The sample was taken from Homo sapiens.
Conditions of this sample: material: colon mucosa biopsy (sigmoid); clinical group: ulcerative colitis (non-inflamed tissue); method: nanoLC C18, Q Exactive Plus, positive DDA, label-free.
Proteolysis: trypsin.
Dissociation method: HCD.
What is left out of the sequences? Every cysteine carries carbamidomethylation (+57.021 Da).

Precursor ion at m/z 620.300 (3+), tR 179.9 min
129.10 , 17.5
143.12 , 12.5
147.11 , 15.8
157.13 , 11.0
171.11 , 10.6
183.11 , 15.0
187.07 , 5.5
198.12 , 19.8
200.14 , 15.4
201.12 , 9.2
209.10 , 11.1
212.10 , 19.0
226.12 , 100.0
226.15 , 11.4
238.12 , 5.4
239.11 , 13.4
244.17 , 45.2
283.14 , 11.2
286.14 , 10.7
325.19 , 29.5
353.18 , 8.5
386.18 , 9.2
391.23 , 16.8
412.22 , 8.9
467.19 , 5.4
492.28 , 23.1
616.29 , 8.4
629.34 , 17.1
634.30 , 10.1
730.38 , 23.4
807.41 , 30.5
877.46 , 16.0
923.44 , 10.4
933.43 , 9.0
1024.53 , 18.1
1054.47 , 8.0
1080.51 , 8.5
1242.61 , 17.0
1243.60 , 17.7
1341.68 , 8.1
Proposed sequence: SGFPQ[Deamidated]VSMFFTHTFPK
Posterior probability: 0.70
Lower-ranked matches: SGFPQVSMFFTHTFPK at M+1 (0.30)
The 1 Da shift has two readings: isotope or deamidation.
From protein: Histidine-rich glycoprotein (HRG, P04196)
Location: 510-525
Protein's organism: Homo sapiens
Measured neutral mass: 1857.878 Da
Identified fragments for the first candidate:
129.10	y1-H2O
147.11	y1
226.15	y2-H2O
244.17	y2
386.18	FTH internal
391.23	y3
492.28	y4
629.34	y5
730.38	y6
877.46	y7
1024.53	y8
1242.61	y10
1341.68	y11